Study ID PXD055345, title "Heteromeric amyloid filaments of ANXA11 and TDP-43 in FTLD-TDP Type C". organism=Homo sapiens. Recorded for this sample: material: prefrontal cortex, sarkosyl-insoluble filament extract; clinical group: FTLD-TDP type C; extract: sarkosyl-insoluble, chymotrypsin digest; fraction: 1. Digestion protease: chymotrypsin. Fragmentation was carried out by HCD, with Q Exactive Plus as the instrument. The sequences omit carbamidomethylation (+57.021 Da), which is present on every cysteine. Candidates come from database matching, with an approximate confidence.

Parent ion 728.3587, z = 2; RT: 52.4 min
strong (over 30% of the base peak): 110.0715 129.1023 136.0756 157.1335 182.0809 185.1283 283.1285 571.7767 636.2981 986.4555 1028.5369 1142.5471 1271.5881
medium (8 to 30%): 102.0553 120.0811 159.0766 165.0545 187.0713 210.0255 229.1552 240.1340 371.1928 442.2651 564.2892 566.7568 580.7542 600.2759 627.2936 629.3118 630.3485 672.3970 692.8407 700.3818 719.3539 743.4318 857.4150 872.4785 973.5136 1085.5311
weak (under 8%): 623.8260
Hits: {"ALEGVEKERDFY": "firm"}
Mods: none
Chemical formula: C65H98N16O22
Calculated monoisotopic mass: 1454.7042 Da
Matched intensity: 60%
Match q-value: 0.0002
Protein match: Microtubule-associated protein RP/EB family member 2 (MAPRE2, Q15555)
Position in protein: 257-268
Neutral mass: 1454.703 Da
Order not shown by the fragments: K7-E8, R9-D10
Assignments:
y1 +Y 182.0809
y4 +RDF 600.2759
y6 +KE 857.4150
y7 +E 986.4555
y8 +V 1085.5311
y9 +G 1142.5471
y9²⁺ 571.7767
y10 +E 1271.5881
y10²⁺ 636.2981
y11²⁺ +L 692.8407
b2 +AL 185.1283
b4 +EG 371.1928
b10²⁺ 564.2892
y10-H2O²⁺ 627.2936
b11-NH3²⁺ 629.3118
a2 157.1335
precursor-H2O²⁺ 719.3539
int(EG-CO) 159.0766
int(EG) 187.0713
imm E 102.0553
imm F 120.0811
imm Y 136.0756